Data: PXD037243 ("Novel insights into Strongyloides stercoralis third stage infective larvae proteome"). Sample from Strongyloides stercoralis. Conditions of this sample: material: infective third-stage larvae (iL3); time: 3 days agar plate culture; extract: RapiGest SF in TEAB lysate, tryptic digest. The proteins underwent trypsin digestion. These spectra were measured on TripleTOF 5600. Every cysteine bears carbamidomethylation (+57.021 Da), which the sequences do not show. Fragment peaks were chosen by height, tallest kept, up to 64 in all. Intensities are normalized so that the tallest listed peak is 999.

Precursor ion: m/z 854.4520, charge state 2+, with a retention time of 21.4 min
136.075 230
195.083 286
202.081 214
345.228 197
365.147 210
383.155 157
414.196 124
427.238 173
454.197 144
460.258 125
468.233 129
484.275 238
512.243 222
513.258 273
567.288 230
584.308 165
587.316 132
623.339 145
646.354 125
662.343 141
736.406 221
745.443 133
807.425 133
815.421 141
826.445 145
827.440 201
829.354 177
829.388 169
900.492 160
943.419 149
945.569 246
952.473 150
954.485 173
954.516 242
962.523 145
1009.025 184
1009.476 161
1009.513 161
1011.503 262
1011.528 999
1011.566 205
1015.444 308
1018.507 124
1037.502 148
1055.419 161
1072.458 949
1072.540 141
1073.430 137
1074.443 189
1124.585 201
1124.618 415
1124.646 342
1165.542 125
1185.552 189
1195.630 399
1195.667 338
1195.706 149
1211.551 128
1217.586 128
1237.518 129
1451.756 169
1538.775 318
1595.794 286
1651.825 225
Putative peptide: GLDNLAIGFAIYDLGR
ID confidence: 0.99
Chemical formula: C78H122N20O23; Calculated monoisotopic mass: 1706.8992 Da; Error: -5.7 ppm; Bond coverage: 8 of 15; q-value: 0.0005; Observed mass: 1706.889 Da; Residues the ladder does not order: G1-L5, I11-Y12, L14-R16
Ions assigned: 136.075 [imm Y]; 345.228 [y3]; 383.155 [b4-NH3]; 460.258 [y4]; 513.258 [b5]; 567.288 [b6-NH3]; 584.308 [b6]; 646.354 [y12-NH3++]; 736.406 [y6]; 807.425 [y7]; 954.516 [y8]; 1011.528 [y9]; 1124.618 [y10]; 1195.630 [y11]